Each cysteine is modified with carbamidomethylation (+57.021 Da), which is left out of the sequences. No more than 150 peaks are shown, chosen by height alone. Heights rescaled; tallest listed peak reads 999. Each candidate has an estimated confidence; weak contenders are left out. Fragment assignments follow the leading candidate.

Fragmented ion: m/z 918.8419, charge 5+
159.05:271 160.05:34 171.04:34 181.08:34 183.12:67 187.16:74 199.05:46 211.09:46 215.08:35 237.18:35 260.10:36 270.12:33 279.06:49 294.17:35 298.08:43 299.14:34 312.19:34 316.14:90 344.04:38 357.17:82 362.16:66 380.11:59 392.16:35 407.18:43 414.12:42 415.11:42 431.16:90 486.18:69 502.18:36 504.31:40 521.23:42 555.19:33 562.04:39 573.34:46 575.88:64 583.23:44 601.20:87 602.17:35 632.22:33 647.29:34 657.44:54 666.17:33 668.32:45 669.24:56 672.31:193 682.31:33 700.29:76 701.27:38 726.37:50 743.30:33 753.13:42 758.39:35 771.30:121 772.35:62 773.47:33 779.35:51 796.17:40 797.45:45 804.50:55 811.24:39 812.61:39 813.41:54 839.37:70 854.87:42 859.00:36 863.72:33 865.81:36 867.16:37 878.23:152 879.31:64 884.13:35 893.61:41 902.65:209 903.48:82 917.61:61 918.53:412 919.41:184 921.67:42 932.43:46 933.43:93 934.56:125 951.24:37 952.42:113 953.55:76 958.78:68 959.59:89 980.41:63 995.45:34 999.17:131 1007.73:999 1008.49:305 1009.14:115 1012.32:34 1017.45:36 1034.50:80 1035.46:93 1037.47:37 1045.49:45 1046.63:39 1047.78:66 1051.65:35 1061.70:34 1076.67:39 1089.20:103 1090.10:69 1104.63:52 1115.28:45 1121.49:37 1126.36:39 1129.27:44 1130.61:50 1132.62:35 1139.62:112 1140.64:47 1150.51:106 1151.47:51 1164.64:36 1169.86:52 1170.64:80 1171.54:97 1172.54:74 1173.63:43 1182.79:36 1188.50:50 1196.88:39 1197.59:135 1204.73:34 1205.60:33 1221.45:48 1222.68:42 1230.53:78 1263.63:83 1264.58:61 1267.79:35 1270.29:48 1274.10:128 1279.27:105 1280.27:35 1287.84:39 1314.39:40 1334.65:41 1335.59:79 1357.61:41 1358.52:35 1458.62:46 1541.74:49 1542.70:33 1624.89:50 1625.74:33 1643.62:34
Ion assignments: 260.10 y(2) +IK, 407.18 y(3) +F, 521.23 y(4) +N, 668.32 y(5) +F, 933.43 y(7) +HQ, 1034.50 y(8) +T, 1171.54 y(9) +H, 1357.61 y(10) +W, 1458.62 y(11) +T, 902.65 y(14)++ +SEE, 1007.73 y(16)++ +PL, 1089.20 y(17)++ +Y, 1139.62 y(18)++ +T, 171.04 b(2) +GL, 357.17 b(3) +W, 486.18 b(4) +E, 601.20 b(5) +D, 700.29 b(6) +V, 771.30 b(7) +A, 672.31 a(6), 159.05 imm(W), 602.17 b(5) M+1, 701.27 b(6) M+1, 772.35 b(7) M+1, 1172.54 y(9) M+1, 1358.52 y(10) M+1
Potential peptides:
  GLWEDVAPTLPDGHFDGILYDTYPLSEETWHTHQFNFIK picked at isotope +1 | 80%
  another sequence or form | 20%

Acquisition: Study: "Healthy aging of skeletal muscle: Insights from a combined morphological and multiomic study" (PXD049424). Species: Homo sapiens. The sample: material: skeletal muscle biopsy; clinical group: healthy (no neuromuscular disorder); extract: whole tissue protein lysate, tryptic digest. Proteins were cut into peptides with trypsin. Note that the data were acquired on Orbitrap Fusion Lumos with HCD fragmentation. Low-resolution MS/MS; allow 0.5 m/z on fragment masses.